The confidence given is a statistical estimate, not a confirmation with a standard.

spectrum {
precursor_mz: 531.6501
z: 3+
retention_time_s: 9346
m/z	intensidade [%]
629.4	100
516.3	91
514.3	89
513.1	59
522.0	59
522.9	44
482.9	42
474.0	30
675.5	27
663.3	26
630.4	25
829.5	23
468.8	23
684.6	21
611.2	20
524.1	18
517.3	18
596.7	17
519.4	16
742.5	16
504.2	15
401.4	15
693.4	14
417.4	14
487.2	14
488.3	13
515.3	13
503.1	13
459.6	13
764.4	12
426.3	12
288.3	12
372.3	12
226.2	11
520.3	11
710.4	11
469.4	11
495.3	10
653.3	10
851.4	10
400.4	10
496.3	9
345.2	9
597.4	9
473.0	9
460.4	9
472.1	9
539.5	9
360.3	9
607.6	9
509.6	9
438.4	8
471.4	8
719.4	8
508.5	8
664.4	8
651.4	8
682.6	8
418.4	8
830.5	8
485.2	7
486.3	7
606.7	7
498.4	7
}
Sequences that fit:
- PKPAEGLASLLDLIR [99%]
Mods: none; Chemical formula: C72H125N19O21; Monoisotopic mass: 1591.9297 Da; Intensity explained: 39%; Backbone bonds with an ion: 9 of 14; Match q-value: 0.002; Measured neutral mass: 1591.928 Da; Order taken from the database: P1-K2, P3-L7
Fragment matches: 226.2 (b2); 288.3 (y2); 401.4 (y3); 426.3 (b9++); 482.9 (b10++); 495.3 (a5); 516.3 (y4); 517.3 (y4 iso1); 539.5 (b11++); 629.4 (y5); 630.4 (y5 iso1); 653.3 (b13++); 684.6 (y13++); 693.4 (b7); 710.4 (b14++); 742.5 (y6); 764.4 (b8); 829.5 (y7); 830.5 (y7 iso1); 851.4 (b9)

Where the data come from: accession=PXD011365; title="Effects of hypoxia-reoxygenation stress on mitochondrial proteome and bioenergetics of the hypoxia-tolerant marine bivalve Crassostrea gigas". Biological source: Magallana gigas. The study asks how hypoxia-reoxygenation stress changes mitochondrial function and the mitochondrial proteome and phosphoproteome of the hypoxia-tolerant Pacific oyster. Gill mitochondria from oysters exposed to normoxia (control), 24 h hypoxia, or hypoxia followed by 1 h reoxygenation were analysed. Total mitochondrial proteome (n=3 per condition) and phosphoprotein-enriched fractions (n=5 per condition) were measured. Conditions of this sample: material: gill mitochondria; extract: phosphoprotein-enriched mitochondrial proteins. The digestion used trypsin. The fragmentation method was CID. Expect fragment mass errors of up to 0.5 m/z.